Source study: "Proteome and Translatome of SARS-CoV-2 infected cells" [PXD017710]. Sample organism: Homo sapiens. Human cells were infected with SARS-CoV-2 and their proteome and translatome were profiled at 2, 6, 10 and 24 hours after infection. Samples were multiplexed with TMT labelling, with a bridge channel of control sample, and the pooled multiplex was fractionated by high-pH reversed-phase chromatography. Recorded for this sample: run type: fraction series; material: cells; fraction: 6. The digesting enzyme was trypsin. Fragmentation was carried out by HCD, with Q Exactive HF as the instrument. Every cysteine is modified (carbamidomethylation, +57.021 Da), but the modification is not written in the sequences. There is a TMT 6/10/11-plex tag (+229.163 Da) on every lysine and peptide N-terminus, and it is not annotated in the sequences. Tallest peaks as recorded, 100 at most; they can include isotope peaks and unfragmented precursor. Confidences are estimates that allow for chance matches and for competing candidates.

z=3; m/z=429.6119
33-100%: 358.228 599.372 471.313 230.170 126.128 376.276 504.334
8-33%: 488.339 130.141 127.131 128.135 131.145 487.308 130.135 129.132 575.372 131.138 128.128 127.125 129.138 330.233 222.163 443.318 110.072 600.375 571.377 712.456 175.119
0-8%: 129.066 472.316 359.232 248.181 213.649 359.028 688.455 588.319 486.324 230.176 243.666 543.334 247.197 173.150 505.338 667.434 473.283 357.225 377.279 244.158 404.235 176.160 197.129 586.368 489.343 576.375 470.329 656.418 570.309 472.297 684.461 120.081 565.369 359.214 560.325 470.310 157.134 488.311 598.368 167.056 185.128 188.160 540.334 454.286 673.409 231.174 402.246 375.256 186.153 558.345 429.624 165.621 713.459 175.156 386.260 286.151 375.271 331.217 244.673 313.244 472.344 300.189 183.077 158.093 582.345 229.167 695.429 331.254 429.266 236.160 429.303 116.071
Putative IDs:
1. QIQLAQK 0.99
Modifications: only the fixed ones | Elemental formula: C52[13C]8H105N13[15N]2O15 | Theoretical neutral mass: 1285.8124 Da | Backbone bonds with an ion: 6 of 6 | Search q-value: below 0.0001 | Protein's organism: Homo sapiens | Measured neutral mass: 1285.814 Da
Peak annotations: 126.128: reporter ion; 127.125: reporter ion; 127.131: reporter ion; 128.128: reporter ion; 128.135: reporter ion; 129.132: reporter ion; 129.138: reporter ion; 130.135: reporter ion; 130.141: reporter ion; 131.138: reporter ion; 131.145: reporter ion; 157.134: internal LA-CO; 185.128: internal LA; 230.170: whole tag; 231.174: whole tag isotope; 244.158: y2-NH3++; 330.233: a1+; 358.228: b1+; 359.232: b1+ isotope; 376.276: y1+; 377.279: y1+ isotope; 443.318: a2+; 454.286: b2-NH3+; 471.313: b2+; 472.316: b2+ isotope; 486.324: y2-H2O+; 487.308: y2-NH3+; 488.311: y2-NH3+ isotope; 504.334: y2+; 505.338: y2+ isotope; 558.345: y3-NH3+; 571.377: a3+; 575.372: y3+; 576.375: y3+ isotope; 582.345: b3-NH3+; 599.372: b3+; 600.375: b3+ isotope; 684.461: a4+; 688.455: y4+; 695.429: b4-NH3+; 712.456: b4+; 713.459: b4+ isotope